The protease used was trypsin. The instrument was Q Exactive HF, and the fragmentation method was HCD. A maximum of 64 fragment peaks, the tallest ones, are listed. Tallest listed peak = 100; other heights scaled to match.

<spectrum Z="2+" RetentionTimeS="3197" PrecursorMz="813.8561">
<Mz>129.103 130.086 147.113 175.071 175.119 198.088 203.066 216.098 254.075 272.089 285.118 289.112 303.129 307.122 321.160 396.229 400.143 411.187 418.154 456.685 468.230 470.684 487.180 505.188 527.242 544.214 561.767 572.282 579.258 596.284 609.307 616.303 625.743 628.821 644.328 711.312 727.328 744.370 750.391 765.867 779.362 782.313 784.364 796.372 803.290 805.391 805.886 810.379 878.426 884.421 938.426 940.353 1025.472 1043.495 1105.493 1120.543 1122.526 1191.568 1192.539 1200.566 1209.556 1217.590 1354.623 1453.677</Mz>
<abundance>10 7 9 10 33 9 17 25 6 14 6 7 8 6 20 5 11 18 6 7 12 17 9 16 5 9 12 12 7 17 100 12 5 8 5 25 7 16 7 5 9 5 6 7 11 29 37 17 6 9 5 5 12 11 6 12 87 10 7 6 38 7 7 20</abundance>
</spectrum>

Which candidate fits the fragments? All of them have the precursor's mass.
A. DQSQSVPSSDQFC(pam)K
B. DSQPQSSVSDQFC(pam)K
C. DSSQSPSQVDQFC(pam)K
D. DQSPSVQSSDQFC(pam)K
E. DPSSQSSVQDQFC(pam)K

C, DSSQSPSQVDQFC(pam)K.

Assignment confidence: 90%
Marked peaks: 129.103 y1-H2O | 130.086 y1-NH3 | 147.113 y1 | 175.071 a2 | 198.088 int SQ-H2O | 203.066 b2 | 216.098 int SQ | 272.089 b3-H2O | 285.118 int SSQ-H2O | 303.129 int SSQ | 321.160 y2 | 400.143 b4-H2O | 418.154 b4 | 468.230 y3 | 487.180 b5-H2O | 505.188 b5 | 527.242 int PSQVD | 561.767 y9++ | 579.258 y4-NH3 | 596.284 y4 | 711.312 y5 | 810.379 y6 | 1025.472 y8 | 1105.493 y9-NH3 | 1122.526 y9 | 1192.539 y10-NH3 | 1209.556 y10